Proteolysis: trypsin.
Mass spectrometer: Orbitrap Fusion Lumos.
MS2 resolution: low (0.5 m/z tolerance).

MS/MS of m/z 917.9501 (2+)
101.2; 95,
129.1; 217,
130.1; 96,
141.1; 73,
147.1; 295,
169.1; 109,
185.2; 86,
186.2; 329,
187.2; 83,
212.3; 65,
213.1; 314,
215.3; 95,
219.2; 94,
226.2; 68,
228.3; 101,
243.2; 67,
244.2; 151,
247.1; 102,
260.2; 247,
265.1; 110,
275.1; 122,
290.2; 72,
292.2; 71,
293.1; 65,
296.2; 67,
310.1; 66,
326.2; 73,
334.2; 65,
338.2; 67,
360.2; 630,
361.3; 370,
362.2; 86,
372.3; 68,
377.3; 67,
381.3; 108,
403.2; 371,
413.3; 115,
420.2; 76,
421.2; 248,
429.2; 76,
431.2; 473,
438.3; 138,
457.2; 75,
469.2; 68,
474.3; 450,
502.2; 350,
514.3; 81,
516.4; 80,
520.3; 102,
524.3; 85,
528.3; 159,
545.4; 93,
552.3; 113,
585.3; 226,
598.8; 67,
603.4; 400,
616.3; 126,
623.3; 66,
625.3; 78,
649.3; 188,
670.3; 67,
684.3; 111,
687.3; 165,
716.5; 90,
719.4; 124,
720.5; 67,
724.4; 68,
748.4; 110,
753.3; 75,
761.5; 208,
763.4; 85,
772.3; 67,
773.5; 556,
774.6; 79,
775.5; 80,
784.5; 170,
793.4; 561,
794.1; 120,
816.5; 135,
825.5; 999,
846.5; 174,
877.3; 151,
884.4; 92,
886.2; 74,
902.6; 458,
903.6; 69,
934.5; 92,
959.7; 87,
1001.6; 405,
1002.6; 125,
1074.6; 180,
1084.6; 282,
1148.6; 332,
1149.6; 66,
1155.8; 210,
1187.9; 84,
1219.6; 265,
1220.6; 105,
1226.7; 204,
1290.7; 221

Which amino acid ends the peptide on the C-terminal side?
Lysine, written K.

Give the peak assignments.
147.1 is y1 +K, 260.2 is y2 +L, 361.3 is y3 +T, 474.3 is y4 +L, 603.4 is y5 +E, 716.5 is y6 +I, 773.5 is y7 +G, 902.6 is y8 +E, 1001.6 is y9 +V, 1148.6 is y10 +M[Oxidation], 1219.6 is y11 +A, 1290.7 is y12 +A, 719.4 is y13^2 +M[Oxidation], 825.5 is y15^2 +PD, 186.2 is b2 +AN, 616.3 is b6, 687.3 is b7 +A, 129.1 is y1-H2O, 243.2 is y2-NH3, 457.2 is y4-NH3, 169.1 is b2-NH3, 265.1 is b3-H2O, 381.3 is b4-NH3, 670.3 is b7-NH3, 362.2 is y3 M+1, 774.6 is y7 M+1, 903.6 is y8 M+1, 1002.6 is y9 M+1, 1149.6 is y10 M+1, 1220.6 is y11 M+1

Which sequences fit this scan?
ANPDM[Oxidation]AAM[Oxidation]VEGIELTLK
Match probability: 98%

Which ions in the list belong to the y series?
y1, y2, y3, y4, y5, y6, y7, y8, y9, y10, y11, y12, y13 and y15.

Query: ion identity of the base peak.
Assignment for m/z 825.5: y15^2, i.e. the last 15 residues (PDMAAMVEGIELTLK), charge 2+.

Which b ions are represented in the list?
b2, b6 and b7.